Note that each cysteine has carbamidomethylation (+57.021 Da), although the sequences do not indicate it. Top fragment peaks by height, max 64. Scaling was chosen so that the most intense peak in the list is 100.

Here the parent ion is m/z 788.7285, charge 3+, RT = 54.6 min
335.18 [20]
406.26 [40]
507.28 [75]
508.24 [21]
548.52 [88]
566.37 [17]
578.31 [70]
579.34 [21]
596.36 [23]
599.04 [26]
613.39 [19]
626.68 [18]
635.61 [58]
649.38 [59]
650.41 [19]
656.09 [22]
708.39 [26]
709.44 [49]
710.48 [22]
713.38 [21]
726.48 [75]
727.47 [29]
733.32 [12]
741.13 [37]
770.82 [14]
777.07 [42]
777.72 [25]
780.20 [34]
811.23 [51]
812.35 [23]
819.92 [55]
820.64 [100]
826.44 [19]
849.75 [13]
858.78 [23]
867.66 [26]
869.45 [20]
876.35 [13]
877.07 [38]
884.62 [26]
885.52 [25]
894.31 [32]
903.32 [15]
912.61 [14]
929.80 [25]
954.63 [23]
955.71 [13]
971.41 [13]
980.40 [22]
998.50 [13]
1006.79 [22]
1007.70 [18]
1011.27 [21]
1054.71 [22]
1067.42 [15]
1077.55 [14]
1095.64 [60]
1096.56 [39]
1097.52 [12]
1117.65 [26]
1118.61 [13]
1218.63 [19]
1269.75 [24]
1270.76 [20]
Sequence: VNLGGTAIGTGINTPEGYAATACR
Confidence: 0.99
Other candidates: none
Modified residues: only the fixed ones | Calculated mass: 2363.1540 Da | Precursor mass error: +4.1 ppm | Explained intensity: 64% | Bonds covered: 14 of 23 | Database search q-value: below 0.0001 | Species: Cutibacterium granulosum | Order not fixed by the main ion series: V1-A7, G9-T10, G11-I12, C23-R24
Explained peaks: 335.18 = y2 | 406.26 = y3 | 507.28 = y4 | 508.24 = y4 M+1 | 548.52 = y10++ | 578.31 = y5 | 579.34 = y5 M+1 | 596.36 = b7-NH3 | 599.04 = y11++ | 613.39 = b7 | 635.61 = b14++ | 649.38 = y6 | 650.41 = y6 M+1 | 656.09 = y12++ | 708.39 = b8-H2O | 709.44 = b8-NH3 | 710.48 = b8-NH3 M+1 | 726.48 = b8 | 727.47 = b8 M+1 | 741.13 = y14++ | 777.07 = b17++ | 819.92 = y16++ | 858.78 = b18++ | 869.45 = y8 | 876.35 = y17++ | 884.62 = b10 | 894.31 = b19++ | 929.80 = b20++ | 980.40 = b21++ or y9-H2O | 998.50 = y9 | 1006.79 = b22-H2O++ | 1054.71 = b12 | 1077.55 = y10-H2O | 1095.64 = y10 or b23++ | 1269.75 = b14 | 1270.76 = b14 M+1

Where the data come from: Organism(s): Cutibacterium granulosum DSM 20700. For digestion, trypsin was used. Spectra were recorded on Orbitrap Fusion Lumos using CID fragmentation. Fragment m/z values are accurate only to about 0.5.